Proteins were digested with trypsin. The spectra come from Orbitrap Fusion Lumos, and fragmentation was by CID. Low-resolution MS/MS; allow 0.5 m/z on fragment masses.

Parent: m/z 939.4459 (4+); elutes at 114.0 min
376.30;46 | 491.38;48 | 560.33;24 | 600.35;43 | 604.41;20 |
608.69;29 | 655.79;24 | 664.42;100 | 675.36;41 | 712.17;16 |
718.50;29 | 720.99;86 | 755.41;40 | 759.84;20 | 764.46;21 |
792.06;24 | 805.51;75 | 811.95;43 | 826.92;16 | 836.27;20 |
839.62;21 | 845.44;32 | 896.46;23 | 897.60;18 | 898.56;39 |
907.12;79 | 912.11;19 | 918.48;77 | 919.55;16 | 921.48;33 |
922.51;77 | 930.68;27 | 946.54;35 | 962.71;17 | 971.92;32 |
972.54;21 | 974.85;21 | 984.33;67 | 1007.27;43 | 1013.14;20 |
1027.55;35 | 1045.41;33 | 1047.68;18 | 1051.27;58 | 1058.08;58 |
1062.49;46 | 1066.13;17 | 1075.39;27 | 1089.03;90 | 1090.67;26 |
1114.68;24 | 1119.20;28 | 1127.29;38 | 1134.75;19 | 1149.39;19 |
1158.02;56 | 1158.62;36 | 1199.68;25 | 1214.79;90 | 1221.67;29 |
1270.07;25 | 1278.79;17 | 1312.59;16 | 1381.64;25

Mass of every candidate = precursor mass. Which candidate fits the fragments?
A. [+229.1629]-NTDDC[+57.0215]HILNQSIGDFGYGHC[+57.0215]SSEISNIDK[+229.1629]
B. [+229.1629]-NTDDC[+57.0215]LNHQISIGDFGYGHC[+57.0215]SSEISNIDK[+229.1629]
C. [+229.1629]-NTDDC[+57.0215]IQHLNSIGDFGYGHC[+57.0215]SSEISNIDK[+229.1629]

Candidate B, [+229.1629]-NTDDC[+57.0215]LNHQISIGDFGYGHC[+57.0215]SSEISNIDK[+229.1629].

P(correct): 99%
Fragment assignments:
mz,ion
376.30,y1
491.38,y2
560.33,b3
600.35,b8++
604.41,y3
664.42,b9++
675.36,b4
718.50,y4
720.99,b10++
759.84,y11++
764.46,b11++
792.06,b19+++
805.51,y5
845.44,b20+++
898.56,y14++
907.12,b14++
918.48,y6
919.55,y6 13C
946.54,b23+++
971.92,y15++
984.33,b24+++
1027.55,y25+++
1047.68,y7
1051.27,b26+++
1058.08,y17++
1062.49,b7
1066.13,y26+++
1089.03,b27+++
1090.67,b17++
1114.68,y18++
1119.20,b18++
1127.29,b28+++
1134.75,y8
1158.02,y19++
1199.68,b8
1214.79,y20++
1221.67,y9
1278.79,y21++
1381.64,y10